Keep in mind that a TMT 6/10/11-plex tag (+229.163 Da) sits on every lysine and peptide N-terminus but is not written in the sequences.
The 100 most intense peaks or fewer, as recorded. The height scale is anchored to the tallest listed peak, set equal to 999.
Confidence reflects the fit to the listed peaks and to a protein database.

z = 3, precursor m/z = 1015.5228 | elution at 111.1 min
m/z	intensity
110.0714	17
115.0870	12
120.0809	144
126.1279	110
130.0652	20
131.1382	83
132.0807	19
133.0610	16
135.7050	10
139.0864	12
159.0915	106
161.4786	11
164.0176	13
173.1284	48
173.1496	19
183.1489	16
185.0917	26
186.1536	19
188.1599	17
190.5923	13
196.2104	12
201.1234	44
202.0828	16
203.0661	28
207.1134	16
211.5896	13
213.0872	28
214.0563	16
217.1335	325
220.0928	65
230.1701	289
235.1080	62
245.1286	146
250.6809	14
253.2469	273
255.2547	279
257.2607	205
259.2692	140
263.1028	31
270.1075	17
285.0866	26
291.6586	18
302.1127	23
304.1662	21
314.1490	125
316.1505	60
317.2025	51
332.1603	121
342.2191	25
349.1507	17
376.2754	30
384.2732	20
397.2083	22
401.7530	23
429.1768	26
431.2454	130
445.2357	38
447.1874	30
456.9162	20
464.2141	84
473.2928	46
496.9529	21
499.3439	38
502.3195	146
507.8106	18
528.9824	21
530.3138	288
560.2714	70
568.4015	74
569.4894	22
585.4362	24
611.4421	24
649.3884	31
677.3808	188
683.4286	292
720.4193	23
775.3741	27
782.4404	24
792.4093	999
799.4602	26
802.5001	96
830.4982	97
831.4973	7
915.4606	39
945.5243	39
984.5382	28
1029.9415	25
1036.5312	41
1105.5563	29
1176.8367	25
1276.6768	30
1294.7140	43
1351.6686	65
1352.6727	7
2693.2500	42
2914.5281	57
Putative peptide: SNVFDPFSLDVWDPLKDFPFSN
Est. probability: 0.90
Runners-up: none
Mods: only the fixed ones; Monoisotopic mass: 3043.5373 Da; Precursor mass error: +3.0 ppm; Observed mass: 3043.547 Da; Residues whose order the peaks leave open: P6-F7, S8-D10, V11-F18, P19-F20
Marked peaks: 792.4093 b5+, 683.4286 int. DPLK, 230.1701 intact tag, 530.3138 b3+, 677.3808 b4+, 502.3195 a3+, 120.0809 Imm-F, 431.2454 b2+, 314.1490 int. PFS-H2O, 332.1603 int. PFS, 126.1279 tag reporter, 159.0915 Imm-W, 830.4982 int. PLKDF, 464.2141 y4+, 131.1382 tag reporter, 568.4015 int. PLK, 560.2714 int. PFSLD, 1351.6686 b10+, 220.0928 y2+, 316.1505 int. SLD, 317.2025 b1+, 1036.5312 b7+, 649.3884 a4+, 447.1874 y4-NH3+, 1276.6768 y9-NH3+, 1105.5563 b8-H2O+, 203.0661 y2-NH3+, 349.1507 y3-H2O+, 202.0828 y2-H2O+, 133.0610 y1+, 831.4973 int. PLKDF M+1, 1352.6727 b10+ M+1

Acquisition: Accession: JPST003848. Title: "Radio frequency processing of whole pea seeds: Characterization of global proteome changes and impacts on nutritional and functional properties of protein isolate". The origin of the sample is Lathyrus oleraceus subsp. oleraceus. Sample conditions: material: seed protein isolate. The protease here was trypsin. Mass spectrometer: Q Exactive.